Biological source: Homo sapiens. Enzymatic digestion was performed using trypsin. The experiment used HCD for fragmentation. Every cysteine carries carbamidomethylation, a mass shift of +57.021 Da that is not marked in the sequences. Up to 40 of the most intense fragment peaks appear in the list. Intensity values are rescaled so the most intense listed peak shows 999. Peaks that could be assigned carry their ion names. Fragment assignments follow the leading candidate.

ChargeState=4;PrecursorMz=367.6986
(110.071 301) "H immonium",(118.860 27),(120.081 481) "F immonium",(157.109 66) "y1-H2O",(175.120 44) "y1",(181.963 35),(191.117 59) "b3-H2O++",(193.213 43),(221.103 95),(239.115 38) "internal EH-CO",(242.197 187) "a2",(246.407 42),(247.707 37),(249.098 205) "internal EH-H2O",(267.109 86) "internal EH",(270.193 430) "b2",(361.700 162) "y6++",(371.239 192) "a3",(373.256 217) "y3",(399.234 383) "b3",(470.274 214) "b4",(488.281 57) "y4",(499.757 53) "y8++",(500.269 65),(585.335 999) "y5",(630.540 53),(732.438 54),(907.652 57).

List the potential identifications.
* RLEAFEHPN(+0.98)VVR, 0.99

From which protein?
Cyclin-dependent kinase 4 (CDK4, P11802), residues 62 to 73.